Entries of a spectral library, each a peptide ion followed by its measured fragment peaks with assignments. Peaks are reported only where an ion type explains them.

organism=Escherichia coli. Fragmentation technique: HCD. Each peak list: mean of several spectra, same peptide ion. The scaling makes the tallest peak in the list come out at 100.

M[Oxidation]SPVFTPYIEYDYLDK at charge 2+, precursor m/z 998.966
ion at 120.081, 8 <imm F>
ion at 129.102, 8 <y1-H2O>
ion at 147.113, 8 <y1>
ion at 169.134, 50 <internal PV-CO>
ion at 197.128, 38 <internal PV>
ion at 207.080, 22 <a2>
ion at 235.075, 35 <b2>
ion at 262.141, 11 <y2>
ion at 344.197, 23 <internal PVF>
ion at 403.203, 18 <a4>
ion at 431.193, 29 <b4>
ion at 538.286, 15 <y4>
ion at 578.266, 13 <b5>
ion at 653.317, 11 <y5>
ion at 679.318, 8 <b6>
ion at 816.380, 16 <y6>
ion at 945.429, 16 <y7>
ion at 1318.620, 100 <y10>
ion at 1419.671, 31 <y11>
ion at 1420.654, 22 <y11 isotope>
How sure: almost certain, 99%